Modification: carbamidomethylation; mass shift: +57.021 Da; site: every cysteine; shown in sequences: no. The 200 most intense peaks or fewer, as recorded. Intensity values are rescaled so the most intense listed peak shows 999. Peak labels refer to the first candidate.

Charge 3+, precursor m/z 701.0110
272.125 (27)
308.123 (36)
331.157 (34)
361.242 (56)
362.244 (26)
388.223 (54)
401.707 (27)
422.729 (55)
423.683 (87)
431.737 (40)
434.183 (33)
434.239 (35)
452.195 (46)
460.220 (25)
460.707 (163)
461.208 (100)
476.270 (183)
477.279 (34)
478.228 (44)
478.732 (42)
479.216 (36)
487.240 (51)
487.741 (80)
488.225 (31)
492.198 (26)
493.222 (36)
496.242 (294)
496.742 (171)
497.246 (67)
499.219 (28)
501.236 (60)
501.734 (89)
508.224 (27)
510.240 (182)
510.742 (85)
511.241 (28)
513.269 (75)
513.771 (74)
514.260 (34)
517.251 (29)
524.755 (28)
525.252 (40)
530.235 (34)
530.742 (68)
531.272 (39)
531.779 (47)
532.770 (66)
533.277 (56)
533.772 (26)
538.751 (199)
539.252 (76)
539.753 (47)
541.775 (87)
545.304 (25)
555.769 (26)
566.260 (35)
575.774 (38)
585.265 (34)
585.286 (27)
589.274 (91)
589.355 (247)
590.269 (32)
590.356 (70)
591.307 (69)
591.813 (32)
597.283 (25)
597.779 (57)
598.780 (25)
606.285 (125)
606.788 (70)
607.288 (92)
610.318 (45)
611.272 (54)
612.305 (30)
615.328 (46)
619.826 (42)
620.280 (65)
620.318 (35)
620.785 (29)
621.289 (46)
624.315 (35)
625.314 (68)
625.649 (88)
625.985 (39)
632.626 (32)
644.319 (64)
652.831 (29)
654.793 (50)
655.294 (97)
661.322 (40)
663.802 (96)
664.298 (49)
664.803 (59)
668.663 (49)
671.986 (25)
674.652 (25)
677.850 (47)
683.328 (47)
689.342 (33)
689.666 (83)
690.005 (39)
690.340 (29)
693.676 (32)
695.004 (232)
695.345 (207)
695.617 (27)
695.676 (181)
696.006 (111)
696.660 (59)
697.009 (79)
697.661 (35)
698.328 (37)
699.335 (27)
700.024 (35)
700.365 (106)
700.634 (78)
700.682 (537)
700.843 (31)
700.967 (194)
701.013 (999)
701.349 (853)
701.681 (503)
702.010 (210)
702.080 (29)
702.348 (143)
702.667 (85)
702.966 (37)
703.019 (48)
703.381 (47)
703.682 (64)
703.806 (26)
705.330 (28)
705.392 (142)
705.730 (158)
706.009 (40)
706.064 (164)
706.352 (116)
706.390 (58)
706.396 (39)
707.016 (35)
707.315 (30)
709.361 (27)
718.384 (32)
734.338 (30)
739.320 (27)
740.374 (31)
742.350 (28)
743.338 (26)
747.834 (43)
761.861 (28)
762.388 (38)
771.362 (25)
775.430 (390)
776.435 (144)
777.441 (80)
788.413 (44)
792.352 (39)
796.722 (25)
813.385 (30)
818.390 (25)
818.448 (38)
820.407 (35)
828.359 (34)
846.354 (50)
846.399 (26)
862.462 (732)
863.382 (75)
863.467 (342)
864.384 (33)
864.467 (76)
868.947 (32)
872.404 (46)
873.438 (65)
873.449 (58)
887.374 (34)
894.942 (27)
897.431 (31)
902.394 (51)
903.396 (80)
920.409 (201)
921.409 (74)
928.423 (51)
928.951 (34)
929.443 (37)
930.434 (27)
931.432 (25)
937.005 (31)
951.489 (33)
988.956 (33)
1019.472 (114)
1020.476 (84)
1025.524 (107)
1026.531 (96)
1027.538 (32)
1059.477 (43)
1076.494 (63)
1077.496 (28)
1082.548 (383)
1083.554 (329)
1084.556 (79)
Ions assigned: 361.242 [y3 +TLK], 476.270 [y4 +D], 589.355 [y5 +I], 775.430 [y6 +W], 388.223 [y6 2+], 862.462 [y7 +S], 431.737 [y7 2+], 1025.524 [y8 +Y], 513.269 [y8 2+], 1082.548 [y9 +G], 541.775 [y9 2+], 591.307 [y10 2+ +V], 619.826 [y11 2+ +G], 514.260 [b4], 661.322 [b5 +F], 863.382 [b7 +SD], 920.409 [b8 +G], 460.707 [b8 2+], 1019.472 [b9 +V], 510.240 [b9 2+], 1076.494 [b10 +G], 538.751 [b10 2+], 620.280 [b11 2+ +Y], 663.802 [b12 2+ +S], 813.385 [b14 2+ +WI], 422.729 [y7-H2O 2+], 532.770 [y9-H2O 2+], 496.242 [b4-H2O], 846.354 [b7-NH3], 423.683 [b7-NH3 2+], 902.394 [b8-H2O], 452.195 [b8-NH3 2+], 501.236 [b9-H2O 2+], 501.734 [b9-NH3 2+], 1059.477 [b10-NH3], 530.235 [b10-NH3 2+], 611.272 [b11-H2O 2+], 654.793 [b12-H2O 2+], 655.294 [b12-NH3 2+], 747.834 [b13-H2O 2+], 695.004 [prec-H2O 3+], 701.013 [prec 3+], 272.125 [internal DGV], 308.123 [internal GYS], 362.244 [y3 isotope], 461.208 [b8 2+ isotope], 497.246 [b4-H2O isotope], 510.742 [b9 2+ isotope], 511.241 [b9 2+ 2nd isotope], 513.771 [y8 2+ isotope], 533.277 [y9-H2O 2+ isotope], 539.252 [b10 2+ isotope], 539.753 [b10 2+ 2nd isotope], 590.356 [y5 isotope], 591.813 [y10 2+ isotope], 620.785 [b11 2+ isotope], 664.298 [b12 2+ isotope], 664.803 [b12 2+ 2nd isotope], 701.349 [prec 3+ isotope], 701.681 [prec 3+ 2nd isotope], 702.010 [prec 3+ 3rd isotope], 776.435 [y6 isotope], 777.441 [y6 2nd isotope], 863.467 [y7 isotope], 864.384 [b7 isotope], 864.467 [y7 2nd isotope], 921.409 [b8 isotope], 1020.476 [b9 isotope], 1026.531 [y8 isotope], 1027.538 [y8 2nd isotope], 1077.496 [b10 isotope], 1083.554 [y9 isotope], 1084.556 [y9 2nd isotope]
Peptide: QKEQFSDGVGYSWIDTLK
Probability correct: 99%
Formula: C95H141N23O31
Calculated monoisotopic mass: 2100.0164 Da
Cleavages seen: 11 of 17
Observed mass: 2100.011 Da

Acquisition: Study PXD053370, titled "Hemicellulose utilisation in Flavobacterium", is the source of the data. This one is from Flavobacterium sp. F52. The sample: material: whole cells; medium: minimal A medium with glucose. The proteins had been digested by trypsin. The measurements were made on Orbitrap Fusion.